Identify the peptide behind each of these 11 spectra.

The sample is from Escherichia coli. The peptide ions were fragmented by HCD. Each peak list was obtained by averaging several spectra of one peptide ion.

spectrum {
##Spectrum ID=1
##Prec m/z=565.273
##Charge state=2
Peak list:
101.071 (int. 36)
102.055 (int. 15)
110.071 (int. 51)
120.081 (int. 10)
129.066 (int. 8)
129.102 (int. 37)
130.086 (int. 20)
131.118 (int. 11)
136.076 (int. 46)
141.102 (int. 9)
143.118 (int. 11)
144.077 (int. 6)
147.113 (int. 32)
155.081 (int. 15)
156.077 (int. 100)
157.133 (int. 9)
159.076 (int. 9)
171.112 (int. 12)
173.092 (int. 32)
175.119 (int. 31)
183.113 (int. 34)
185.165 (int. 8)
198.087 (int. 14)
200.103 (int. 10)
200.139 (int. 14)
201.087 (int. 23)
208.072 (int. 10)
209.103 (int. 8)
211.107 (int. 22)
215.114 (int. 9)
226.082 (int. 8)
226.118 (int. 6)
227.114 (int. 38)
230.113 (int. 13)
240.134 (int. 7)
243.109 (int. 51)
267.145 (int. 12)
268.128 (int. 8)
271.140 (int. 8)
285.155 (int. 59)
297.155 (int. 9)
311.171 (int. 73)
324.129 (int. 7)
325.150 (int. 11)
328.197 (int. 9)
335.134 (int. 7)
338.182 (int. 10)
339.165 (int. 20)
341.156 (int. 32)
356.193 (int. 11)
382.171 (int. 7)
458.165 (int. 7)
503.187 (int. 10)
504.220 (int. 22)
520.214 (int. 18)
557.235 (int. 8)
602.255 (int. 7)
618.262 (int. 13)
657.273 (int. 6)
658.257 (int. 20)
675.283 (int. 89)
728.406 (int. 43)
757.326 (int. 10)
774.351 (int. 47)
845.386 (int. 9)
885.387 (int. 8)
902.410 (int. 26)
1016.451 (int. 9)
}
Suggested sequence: INGAVGNYNAH 99%
Modifications: none
Backbone bonds with an ion: 10 of 10
Source protein: Adenylosuccinate lyase (purB, P0AB89)
Residues whose order the peaks leave open: none
Assigned peaks:
internal GA-CO	101.071
immonium H	110.071
internal GA	129.066
immonium Y	136.076
internal AV-CO	143.118
y1+	156.077
internal AV	171.112
a2+	200.139
y2-H2O+	209.103
b2-NH3+	211.107
y2+	227.114
internal NGA	243.109
b3-H2O+	267.145
b3-NH3+	268.128
internal VGN	271.140
b3+	285.155
y3-NH3+	324.129
a4+	328.197
internal GNY	335.134
b4-H2O+	338.182
b4-NH3+	339.165
y3+	341.156
b4+	356.193
y4+	504.220
y5+	618.262
y6-NH3+	658.257
y6+	675.283
y7-NH3+	757.326
y7+	774.351
y8+	845.386
y9+	902.410
y10+	1016.451

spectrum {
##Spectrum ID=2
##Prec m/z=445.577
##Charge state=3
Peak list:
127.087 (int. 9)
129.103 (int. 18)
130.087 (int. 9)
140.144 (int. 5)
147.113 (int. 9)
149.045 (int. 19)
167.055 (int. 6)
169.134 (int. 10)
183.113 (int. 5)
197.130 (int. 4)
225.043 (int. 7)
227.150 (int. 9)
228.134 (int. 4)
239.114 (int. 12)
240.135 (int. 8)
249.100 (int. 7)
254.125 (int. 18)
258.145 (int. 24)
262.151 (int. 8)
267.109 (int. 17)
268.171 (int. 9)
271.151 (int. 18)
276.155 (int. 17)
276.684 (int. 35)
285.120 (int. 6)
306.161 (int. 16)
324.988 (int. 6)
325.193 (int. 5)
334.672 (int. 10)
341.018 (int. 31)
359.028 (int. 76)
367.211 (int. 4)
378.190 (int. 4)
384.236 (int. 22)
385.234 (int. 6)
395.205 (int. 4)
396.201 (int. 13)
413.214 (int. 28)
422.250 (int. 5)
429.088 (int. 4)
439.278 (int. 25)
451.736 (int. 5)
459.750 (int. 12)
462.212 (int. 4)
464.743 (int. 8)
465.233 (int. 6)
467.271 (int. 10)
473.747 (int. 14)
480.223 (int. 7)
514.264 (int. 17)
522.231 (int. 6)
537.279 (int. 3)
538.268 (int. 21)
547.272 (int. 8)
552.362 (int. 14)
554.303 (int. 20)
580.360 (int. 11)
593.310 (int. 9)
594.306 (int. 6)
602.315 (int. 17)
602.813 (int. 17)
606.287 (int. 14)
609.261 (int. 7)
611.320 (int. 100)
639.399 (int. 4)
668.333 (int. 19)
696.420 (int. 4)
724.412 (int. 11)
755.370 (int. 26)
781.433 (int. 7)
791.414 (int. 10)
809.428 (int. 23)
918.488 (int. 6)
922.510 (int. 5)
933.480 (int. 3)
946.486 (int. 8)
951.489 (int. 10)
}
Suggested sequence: INRPVSGPTHEK 99%
Modifications: none
Backbone bonds with an ion: 9 of 11
Source protein: Disulfide-bond oxidoreductase YghU (yghU, Q46845)
Residues whose order the peaks leave open: I1-N2, P4-V5
Assigned peaks:
y1-H2O+	129.103
y1-NH3+	130.087
y1+	147.113
internal PV-CO	169.134
internal PV	197.130
b2+	228.134
internal TH	239.114
internal HE-H2O	249.100
y2-H2O+	258.145
internal HE	267.109
internal NR	271.151
y2+	276.155
y5++	306.161
b6-H2O++	325.193
y6++	334.672
b3-NH3+	367.211
y7++	378.190
b3+	384.236
b3+ 13C	385.234
y3-H2O+	395.205
y3+	413.214
internal NRPV	467.271
y4+	514.264
a5+	552.362
y10++	554.303
b5+	580.360
y5-H2O+	593.310
y5-H2O+ 13C	594.306
y11-H2O++	602.315
y11-NH3++	602.813
y5+	611.320
y6+	668.333
a7+	696.420
b7+	724.412
y7+	755.370
b9+	922.510
y9-H2O+	933.480
y9+	951.489

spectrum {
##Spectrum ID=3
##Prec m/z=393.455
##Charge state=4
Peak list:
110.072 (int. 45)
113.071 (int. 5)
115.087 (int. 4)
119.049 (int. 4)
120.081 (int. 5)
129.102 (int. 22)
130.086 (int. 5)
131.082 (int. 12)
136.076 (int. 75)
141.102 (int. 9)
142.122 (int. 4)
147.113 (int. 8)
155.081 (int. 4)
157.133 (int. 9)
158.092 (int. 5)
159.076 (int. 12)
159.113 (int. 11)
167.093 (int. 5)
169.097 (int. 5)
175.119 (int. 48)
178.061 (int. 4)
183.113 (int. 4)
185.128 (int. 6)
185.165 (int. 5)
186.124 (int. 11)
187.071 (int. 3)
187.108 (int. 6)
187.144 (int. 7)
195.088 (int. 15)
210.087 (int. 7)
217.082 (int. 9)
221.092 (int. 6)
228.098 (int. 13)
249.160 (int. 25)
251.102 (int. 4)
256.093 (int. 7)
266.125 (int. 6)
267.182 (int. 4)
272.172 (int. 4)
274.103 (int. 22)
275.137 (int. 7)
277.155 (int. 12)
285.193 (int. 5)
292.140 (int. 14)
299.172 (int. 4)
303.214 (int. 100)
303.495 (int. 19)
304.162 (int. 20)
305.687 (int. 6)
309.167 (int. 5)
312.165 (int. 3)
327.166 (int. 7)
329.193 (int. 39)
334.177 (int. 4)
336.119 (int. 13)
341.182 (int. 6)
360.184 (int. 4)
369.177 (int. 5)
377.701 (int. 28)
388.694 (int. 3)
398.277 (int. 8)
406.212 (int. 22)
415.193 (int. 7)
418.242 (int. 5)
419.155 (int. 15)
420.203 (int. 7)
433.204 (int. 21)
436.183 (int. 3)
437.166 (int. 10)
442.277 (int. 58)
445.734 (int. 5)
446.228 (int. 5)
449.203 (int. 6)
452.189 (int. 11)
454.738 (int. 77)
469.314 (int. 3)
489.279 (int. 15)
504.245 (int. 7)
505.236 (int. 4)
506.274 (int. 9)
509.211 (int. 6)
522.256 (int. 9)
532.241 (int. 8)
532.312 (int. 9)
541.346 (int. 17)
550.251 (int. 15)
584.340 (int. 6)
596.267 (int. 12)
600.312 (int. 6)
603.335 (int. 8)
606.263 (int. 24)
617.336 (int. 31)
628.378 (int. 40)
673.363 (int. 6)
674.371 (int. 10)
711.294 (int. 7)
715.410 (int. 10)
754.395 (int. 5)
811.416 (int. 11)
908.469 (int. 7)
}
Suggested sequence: IYGDTIPGHQADKR 99%
Modifications: none
Backbone bonds with an ion: 12 of 13
Source protein: Succinate-semialdehyde dehydrogenase [NADP(+)] GabD (gabD, P25526)
Residues whose order the peaks leave open: I1-Y2
Assigned peaks:
immonium H	110.072
immonium Y	136.076
internal PG	155.081
y1-NH3+	158.092
internal AD-CO	159.076
internal GH-CO	167.093
y1+	175.119
internal AD	187.071
internal GH	195.088
internal DT	217.082
internal YG	221.092
a2+	249.160
internal GDT-H2O	256.093
internal HQ	266.125
internal GDT	274.103
b2+	277.155
internal PGH	292.140
y2+	303.214
y8+++	303.495
b3+	334.177
internal YGD	336.119
y6++	377.701
y7++	406.212
y3+	418.242
internal PGHQ	420.203
internal YGDT	437.166
y8-H2O++	445.734
y8-NH3++	446.228
b4+	449.203
internal HQAD	452.189
y8++	454.738
y4+	489.279
a5+	522.256
b5-H2O+	532.241
b5+	550.251
y5-NH3+	600.312
internal PGHQAD	606.263
y5+	617.336
y6+	754.395
y7+	811.416
y8+	908.469

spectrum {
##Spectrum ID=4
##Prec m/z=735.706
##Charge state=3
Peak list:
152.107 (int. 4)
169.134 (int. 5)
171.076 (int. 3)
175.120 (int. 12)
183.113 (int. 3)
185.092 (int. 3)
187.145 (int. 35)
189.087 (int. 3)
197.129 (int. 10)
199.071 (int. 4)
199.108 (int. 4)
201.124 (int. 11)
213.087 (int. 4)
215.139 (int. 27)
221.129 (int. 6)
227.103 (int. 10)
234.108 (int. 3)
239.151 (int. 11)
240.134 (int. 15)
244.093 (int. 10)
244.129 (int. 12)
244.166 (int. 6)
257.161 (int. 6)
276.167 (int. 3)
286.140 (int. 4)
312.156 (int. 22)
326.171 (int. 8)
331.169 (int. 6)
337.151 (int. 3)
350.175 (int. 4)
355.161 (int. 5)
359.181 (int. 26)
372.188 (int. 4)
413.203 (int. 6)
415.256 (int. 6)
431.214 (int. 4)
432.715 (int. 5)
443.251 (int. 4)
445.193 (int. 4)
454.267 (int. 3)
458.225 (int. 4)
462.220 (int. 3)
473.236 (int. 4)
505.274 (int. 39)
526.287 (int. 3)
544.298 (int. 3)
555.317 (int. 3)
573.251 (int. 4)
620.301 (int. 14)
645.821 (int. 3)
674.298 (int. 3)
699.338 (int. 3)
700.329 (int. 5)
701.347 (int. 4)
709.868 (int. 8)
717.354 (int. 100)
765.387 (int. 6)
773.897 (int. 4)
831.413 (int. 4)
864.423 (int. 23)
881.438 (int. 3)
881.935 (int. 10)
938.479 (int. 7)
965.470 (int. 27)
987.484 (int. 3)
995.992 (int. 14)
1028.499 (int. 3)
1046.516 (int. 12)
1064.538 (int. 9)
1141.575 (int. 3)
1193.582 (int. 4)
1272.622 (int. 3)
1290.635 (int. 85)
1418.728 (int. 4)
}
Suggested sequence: ITDLTDQKPEVTFPDTQTR 99%
Modifications: none
Backbone bonds with an ion: 17 of 18
Residues whose order the peaks leave open: T16-Q17
Assigned peaks:
y1+	175.120
internal VT-H2O	183.113
internal PD-CO	185.092
a2+	187.145
b2-H2O+	197.129
internal PE-CO	199.108
internal VT	201.124
internal PD	213.087
b2+	215.139
internal PE	227.103
internal DQ	244.093
internal QK	257.161
y2+	276.167
b3-H2O+	312.156
internal PEV	326.171
y6-H2O++	350.175
y6++	359.181
internal DQK	372.188
a4+	415.256
internal TDLT	431.214
y7++	432.715
b4+	443.251
internal DLTD	445.193
internal KPEV	454.267
internal LTDQ	458.225
internal TDQK	473.236
y4+	505.274
b5-H2O+	526.287
b5+	544.298
y5+	620.301
y11++	645.821
y6-H2O+	699.338
y6-NH3+	700.329
y12++	709.868
y6+	717.354
y13-NH3++	765.387
y13++	773.897
y14++	831.413
y7+	864.423
y15++	881.935
y16++	938.479
y8+	965.470
y17-NH3++	987.484
y17++	995.992
y18++	1046.516
y9+	1064.538
b10+	1141.575
y10+	1193.582
y11-H2O+	1272.622
y11+	1290.635
y12+	1418.728

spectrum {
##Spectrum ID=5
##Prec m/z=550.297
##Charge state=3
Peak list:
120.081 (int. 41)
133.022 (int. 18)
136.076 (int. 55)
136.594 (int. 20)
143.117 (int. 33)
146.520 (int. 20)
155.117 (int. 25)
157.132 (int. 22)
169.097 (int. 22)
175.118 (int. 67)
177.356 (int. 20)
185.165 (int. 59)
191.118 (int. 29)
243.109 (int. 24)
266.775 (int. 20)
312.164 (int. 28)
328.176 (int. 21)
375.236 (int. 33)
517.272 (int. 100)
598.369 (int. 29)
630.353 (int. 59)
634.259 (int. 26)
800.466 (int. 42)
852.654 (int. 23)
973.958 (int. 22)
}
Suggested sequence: IVMTSSVMGLISTPGR 90%
Modifications: none
Backbone bonds with an ion: 4 of 15
Source protein: Uncharacterized oxidoreductase YbbO (ybbO, P0AFP4)
Residues whose order the peaks leave open: I1-M8, G9-L10, S12-G15
Assigned peaks:
y1+	175.118
a2+	185.165
y3-NH3+	312.164
y5+	517.272
y6+	630.353
y8+	800.466

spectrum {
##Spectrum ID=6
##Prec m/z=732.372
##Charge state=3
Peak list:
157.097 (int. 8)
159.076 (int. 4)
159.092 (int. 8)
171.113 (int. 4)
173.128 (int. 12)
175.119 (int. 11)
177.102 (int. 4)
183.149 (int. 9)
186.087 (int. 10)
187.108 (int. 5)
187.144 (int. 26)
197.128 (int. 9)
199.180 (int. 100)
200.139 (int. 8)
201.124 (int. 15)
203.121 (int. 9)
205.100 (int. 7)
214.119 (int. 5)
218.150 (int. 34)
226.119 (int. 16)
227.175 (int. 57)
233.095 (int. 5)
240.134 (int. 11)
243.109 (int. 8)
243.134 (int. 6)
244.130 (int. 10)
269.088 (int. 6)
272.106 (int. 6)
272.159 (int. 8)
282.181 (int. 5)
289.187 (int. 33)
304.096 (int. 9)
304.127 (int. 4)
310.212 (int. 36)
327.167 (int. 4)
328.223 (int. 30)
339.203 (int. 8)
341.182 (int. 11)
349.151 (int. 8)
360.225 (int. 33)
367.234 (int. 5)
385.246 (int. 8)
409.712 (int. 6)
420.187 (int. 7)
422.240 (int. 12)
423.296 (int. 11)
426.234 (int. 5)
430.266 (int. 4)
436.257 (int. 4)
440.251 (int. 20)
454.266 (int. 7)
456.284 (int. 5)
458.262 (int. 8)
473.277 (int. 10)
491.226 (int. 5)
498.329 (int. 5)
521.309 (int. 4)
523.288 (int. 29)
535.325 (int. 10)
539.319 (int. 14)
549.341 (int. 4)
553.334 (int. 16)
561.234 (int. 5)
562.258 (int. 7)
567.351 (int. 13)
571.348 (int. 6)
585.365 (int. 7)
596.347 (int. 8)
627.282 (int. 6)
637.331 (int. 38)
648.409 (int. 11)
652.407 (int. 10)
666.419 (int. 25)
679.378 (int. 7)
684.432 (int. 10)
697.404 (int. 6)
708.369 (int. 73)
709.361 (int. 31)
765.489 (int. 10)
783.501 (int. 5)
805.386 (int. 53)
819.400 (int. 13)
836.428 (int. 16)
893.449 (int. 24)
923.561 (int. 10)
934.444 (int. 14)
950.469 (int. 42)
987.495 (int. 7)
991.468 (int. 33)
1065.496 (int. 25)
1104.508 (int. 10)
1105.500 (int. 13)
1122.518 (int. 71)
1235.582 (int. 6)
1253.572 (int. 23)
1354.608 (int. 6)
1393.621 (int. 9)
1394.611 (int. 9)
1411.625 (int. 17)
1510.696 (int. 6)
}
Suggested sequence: IITIGSVVGTMGN[Deamidated]GGQAN[Deamidated]YAAAK 85%; IITIGSVVGTMGN[Deamidated]GGQ[Deamidated]ANYAAAK 15%
The doubt is over which residue is modified.
Modifications: deamidation on N13 and deamidation on N18
Backbone bonds with an ion: 12 of 22
Source protein: 3-oxoacyl-[acyl-carrier-protein] reductase FabG (fabG, P0AEK2)
Residues whose order the peaks leave open: I4-G5, G9-M11, G12-Q16, A17-N18, A22-K23
Assigned peaks under the best match:
a2+	199.180
y2-H2O+	200.139
y2-NH3+	201.124
internal AAA	214.119
y2+	218.150
internal GSV-H2O	226.119
b2+	227.175
internal GGQ	243.109
internal GSV	244.130
y3-NH3+	272.159
y3+	289.187
internal MGN[Deamidated]	304.096
b3-H2O+	310.212
b3+	328.223
y4+	360.225
internal ITIG	385.246
b4-H2O+	423.296
b5+	498.329
y5+	523.288
y12++	562.258
b6-H2O+	567.351
b6+	585.365
b7-H2O+	666.419
b7+	684.432
y7+	709.361
b8-H2O+	765.489
b8+	783.501
b10-H2O+	923.561
y20++	934.444
y15-H2O+	1394.611

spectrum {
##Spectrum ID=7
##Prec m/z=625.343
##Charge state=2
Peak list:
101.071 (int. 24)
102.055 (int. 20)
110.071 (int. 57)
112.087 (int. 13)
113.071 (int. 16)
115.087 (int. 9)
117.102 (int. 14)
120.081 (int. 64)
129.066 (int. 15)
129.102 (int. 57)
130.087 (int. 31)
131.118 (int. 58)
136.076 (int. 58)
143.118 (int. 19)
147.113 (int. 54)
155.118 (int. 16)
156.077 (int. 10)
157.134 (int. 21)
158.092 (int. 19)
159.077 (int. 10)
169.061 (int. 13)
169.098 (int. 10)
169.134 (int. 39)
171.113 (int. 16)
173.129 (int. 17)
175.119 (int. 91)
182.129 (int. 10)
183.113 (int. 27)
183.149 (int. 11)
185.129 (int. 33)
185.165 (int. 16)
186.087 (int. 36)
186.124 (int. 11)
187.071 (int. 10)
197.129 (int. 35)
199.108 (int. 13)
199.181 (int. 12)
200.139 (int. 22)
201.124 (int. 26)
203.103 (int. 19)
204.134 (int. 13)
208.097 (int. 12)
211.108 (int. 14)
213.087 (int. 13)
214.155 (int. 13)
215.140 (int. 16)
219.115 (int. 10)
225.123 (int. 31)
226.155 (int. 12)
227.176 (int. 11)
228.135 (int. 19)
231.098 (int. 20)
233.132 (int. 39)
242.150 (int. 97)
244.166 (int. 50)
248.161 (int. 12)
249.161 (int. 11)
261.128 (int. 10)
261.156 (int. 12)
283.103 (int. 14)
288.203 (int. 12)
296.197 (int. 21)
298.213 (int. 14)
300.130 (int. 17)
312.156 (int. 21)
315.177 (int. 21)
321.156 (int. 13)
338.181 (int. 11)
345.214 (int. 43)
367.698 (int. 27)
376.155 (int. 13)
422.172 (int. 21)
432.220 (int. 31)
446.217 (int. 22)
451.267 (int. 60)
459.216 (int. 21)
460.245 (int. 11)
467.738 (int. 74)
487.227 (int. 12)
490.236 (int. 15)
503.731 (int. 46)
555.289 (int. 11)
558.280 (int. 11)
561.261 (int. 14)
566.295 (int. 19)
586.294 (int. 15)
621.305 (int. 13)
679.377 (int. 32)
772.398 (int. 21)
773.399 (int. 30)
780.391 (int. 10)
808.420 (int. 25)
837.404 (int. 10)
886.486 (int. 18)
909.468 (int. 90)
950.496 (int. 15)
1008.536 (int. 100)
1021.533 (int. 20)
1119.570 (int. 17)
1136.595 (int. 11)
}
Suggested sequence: IQVTELDLYR 99%
Modifications: none
Backbone bonds with an ion: 9 of 9
Source protein: Uncharacterized NAD(P)H oxidoreductase YcaK (ycaK, P43340)
Residues whose order the peaks leave open: none
Assigned peaks:
immonium Q	101.071
immonium E	102.055
immonium R-NH3	112.087
immonium Y	136.076
y1-NH3+	158.092
y1+	175.119
a2+	214.155
b2-NH3+	225.123
b2+	242.150
y2-NH3+	321.156
y2+	338.181
y3+	451.267
internal TELD	459.216
y4+	566.295
y5+	679.377
y6+	808.420
y7+	909.468
y8+	1008.536
y9-NH3+	1119.570
y9+	1136.595

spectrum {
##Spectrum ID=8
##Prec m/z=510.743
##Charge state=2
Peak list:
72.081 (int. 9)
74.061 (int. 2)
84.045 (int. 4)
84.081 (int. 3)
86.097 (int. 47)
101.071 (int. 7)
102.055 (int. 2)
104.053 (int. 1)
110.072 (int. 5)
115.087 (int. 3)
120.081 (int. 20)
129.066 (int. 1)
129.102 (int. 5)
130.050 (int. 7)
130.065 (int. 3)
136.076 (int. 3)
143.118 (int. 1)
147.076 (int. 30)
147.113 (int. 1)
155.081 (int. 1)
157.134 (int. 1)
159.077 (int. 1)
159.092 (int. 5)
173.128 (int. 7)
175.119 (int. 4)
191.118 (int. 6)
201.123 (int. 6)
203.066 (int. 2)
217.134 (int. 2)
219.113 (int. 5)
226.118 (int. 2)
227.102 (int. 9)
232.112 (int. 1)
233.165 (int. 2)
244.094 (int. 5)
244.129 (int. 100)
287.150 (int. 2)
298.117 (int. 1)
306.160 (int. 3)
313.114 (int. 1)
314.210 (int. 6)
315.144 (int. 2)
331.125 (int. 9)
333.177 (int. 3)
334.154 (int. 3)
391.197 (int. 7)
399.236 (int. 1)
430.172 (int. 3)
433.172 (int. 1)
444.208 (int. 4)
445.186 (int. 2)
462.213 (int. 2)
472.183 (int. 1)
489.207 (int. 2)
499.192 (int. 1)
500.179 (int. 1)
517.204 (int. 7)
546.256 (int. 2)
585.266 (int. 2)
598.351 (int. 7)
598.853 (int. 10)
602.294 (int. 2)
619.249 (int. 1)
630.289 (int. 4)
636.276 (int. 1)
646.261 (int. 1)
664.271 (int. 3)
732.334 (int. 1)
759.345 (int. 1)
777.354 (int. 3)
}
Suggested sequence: ISDQWFPQ 99%
Modifications: none
Backbone bonds with an ion: 5 of 7
Source protein: ABC transporter arginine-binding protein 1 (artJ, P30860)
Residues whose order the peaks leave open: I1-S2, D3-Q4
Assigned peaks:
immonium Q-NH3	84.045
immonium L/I	86.097
immonium Q	101.071
immonium F	120.081
y1-H2O+	129.066
y1-NH3+	130.050
y1+	147.076
immonium W	159.092
a2+	173.128
b2+	201.123
internal SD	203.066
y2-H2O+	226.118
y2-NH3+	227.102
internal DQ	244.094
y2+	244.129
internal QW-CO	287.150
internal WF-CO	306.160
internal SDQ-H2O	313.114
internal QW	315.144
internal SDQ	331.125
internal WF	334.154
y3+	391.197
internal DQW	430.172
b4+	444.208
internal QWF	462.213
internal SDQW	517.204
a5+	602.294
b5+	630.289
b6-H2O+	759.345
b6+	777.354

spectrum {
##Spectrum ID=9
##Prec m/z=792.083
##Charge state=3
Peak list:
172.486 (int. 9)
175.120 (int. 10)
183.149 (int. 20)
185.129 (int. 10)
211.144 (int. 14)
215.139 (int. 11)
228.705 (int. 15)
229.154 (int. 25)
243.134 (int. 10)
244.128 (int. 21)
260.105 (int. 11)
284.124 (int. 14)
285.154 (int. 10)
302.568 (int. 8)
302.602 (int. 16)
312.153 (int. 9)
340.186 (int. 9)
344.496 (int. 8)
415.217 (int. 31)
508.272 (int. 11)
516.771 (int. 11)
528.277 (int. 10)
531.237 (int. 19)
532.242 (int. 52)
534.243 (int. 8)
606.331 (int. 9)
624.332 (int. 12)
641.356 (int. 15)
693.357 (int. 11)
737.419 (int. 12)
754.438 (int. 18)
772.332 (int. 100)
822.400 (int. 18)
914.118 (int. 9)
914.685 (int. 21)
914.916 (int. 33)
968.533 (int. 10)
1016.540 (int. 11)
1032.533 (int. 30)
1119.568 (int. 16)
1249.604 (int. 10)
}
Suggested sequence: IANASALLMQLESPLESVM[Oxidation]AAAK 90%
Modifications: oxidation on M19
Backbone bonds with an ion: 9 of 22
Source protein: Ribokinase (rbsK, P0A9J6)
Residues whose order the peaks leave open: I1-A2, N3-A6, M9-E12, P14-L15, V18-K23
Assigned peaks:
b2+	185.129
internal PLE	340.186
y10++	516.771
b6+	528.277
y6+	606.331
b7-NH3+	624.332
b7+	641.356
y7+	693.357
b8-NH3+	737.419
b8+	754.438
y8+	822.400
y10-CH4SO+	968.533
y10+	1032.533
y11+	1119.568

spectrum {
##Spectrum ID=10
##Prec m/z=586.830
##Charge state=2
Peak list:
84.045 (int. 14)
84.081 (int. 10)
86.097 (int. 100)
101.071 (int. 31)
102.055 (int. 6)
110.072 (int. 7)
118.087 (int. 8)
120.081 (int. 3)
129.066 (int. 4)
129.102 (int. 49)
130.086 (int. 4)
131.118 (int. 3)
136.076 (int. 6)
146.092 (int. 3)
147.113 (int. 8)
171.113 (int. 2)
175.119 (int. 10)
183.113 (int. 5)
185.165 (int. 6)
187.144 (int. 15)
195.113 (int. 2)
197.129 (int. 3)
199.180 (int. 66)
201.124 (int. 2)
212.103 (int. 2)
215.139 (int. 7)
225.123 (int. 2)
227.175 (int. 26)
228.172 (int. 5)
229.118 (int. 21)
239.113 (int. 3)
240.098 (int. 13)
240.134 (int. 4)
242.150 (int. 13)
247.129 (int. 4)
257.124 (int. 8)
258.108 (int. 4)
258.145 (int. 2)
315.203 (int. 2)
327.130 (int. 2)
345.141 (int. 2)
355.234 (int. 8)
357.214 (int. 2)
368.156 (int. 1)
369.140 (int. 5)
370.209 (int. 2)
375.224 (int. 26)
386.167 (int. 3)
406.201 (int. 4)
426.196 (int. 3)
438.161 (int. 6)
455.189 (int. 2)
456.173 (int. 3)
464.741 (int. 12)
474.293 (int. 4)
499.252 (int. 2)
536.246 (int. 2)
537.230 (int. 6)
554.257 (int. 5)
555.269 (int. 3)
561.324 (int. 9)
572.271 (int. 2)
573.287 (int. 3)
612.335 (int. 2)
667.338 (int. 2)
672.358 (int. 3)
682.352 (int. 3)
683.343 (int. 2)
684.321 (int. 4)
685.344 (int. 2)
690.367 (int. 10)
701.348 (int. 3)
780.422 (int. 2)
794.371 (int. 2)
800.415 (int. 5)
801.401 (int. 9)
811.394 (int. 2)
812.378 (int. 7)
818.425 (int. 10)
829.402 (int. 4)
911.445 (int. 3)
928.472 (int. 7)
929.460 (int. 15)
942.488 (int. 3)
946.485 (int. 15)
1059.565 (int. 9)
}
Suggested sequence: ILQQESVKEV 99%
Modifications: none
Backbone bonds with an ion: 9 of 9
Source protein: Uncharacterized protein YdcH (ydcH, P0ACW6)
Residues whose order the peaks leave open: none
Assigned peaks:
immonium E-H2O	84.045
immonium K-NH3	84.081
immonium L/I	86.097
immonium Q	101.071
immonium E	102.055
y1+	118.087
a2+	199.180
b2+	227.175
internal VK	228.172
y2-H2O+	229.118
internal QE-H2O	240.098
internal KE-H2O	240.134
internal LQ	242.150
y2+	247.129
internal QQ	257.124
internal QE	258.108
internal KE	258.145
internal SVK	315.203
internal QES-H2O	327.130
internal QES	345.141
b3+	355.234
y3-H2O+	357.214
internal QQE-H2O	368.156
internal LQQ	370.209
y3+	375.224
internal QQE	386.167
y8-H2O++	464.741
y4+	474.293
internal LQQE	499.252
y5+	561.324
b5+	612.335
y6-H2O+	672.358
y6+	690.367
b7-H2O+	780.422
y7-H2O+	800.415
y7-NH3+	801.401
y7+	818.425
y8-H2O+	928.472
y8-NH3+	929.460
y8+	946.485
y9+	1059.565

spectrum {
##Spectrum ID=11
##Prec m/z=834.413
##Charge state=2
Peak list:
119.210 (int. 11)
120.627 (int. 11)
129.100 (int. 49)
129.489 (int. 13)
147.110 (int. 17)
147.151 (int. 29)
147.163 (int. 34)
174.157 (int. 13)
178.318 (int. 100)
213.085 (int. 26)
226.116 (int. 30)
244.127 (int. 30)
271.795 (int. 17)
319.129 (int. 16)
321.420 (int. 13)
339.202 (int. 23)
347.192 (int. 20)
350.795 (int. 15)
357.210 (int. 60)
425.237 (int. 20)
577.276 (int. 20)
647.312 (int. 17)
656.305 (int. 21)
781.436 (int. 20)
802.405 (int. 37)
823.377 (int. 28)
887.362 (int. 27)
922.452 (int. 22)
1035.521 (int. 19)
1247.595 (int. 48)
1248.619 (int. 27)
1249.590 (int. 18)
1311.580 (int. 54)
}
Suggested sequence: KDLPDLVYM[Oxidation]TEAEK 90%
Modifications: oxidation on M9
Backbone bonds with an ion: 6 of 13
Source protein: Protein translocase subunit SecA (secA, P10408)
Residues whose order the peaks leave open: K1-D2, P4-V7, Y8-M9, T10-E11, A12-E13
Assigned peaks:
y1-H2O+	129.100
y1+	147.110
b2-H2O+	226.116
b2+	244.127
b3-H2O+	339.202
y3+	347.192
b3+	357.210
internal PDLV	425.237
y5+	577.276
y11-H2O++	647.312
y11++	656.305
b7+	781.436
p-CH4SO++	802.405
y7-CH4SO+	823.377
y7+	887.362
y8-CH4SO+	922.452
y9-CH4SO+	1035.521
y11-CH4SO+	1247.595
y11-CH4SO+ 13C	1248.619
y11+	1311.580